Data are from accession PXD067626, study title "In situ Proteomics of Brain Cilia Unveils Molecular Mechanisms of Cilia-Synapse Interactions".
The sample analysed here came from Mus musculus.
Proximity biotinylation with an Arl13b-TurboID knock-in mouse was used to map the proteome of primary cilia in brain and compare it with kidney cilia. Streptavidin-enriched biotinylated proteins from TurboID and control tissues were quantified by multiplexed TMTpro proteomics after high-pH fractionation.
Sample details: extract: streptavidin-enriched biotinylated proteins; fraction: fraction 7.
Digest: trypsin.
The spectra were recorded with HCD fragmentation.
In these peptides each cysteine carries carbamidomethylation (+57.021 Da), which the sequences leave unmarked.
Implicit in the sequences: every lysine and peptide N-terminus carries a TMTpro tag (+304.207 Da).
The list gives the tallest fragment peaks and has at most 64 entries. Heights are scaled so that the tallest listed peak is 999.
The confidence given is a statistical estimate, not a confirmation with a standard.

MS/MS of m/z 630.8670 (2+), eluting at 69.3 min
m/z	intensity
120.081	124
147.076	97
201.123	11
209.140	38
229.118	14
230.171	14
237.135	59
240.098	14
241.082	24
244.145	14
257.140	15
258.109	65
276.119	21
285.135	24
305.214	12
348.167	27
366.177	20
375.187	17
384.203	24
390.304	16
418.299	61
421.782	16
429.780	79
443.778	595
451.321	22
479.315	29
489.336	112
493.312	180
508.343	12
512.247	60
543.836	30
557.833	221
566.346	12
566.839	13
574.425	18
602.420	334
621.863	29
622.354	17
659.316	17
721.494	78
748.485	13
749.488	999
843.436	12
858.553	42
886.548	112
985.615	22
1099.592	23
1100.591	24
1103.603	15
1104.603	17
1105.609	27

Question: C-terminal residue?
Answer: The residue is glutamine (Q).

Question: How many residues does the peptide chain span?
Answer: 8 residues in total.

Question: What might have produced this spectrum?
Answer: LALFHVEQ
How sure: very strong

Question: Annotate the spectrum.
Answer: 147.08 is y1, 276.12 is y2, 375.19 is y3, 512.25 is y4, 659.32 is y5, 843.44 is y7, 418.30 is b1, 489.34 is b2, 602.42 is b3, 749.49 is b4, 886.55 is b5, 443.78 is b5^2, 985.62 is b6, 493.31 is b6^2, 557.83 is b7^2, 258.11 is y2-H2O, 390.30 is a1, 574.43 is a3, 721.49 is a4, 858.55 is a5, 621.86 is p-H2O^2, 622.35 is p-NH3^2, 201.12 is int(VE-CO), 209.14 is int(HV-CO), 229.12 is int(VE), 237.14 is int(HV), 257.14 is int(FH-CO), 285.14 is int(FH), 348.17 is int(HVE-H2O), 366.18 is int(HVE), 384.20 is int(FHV), 120.08 is imm. F, 305.21 is intact tag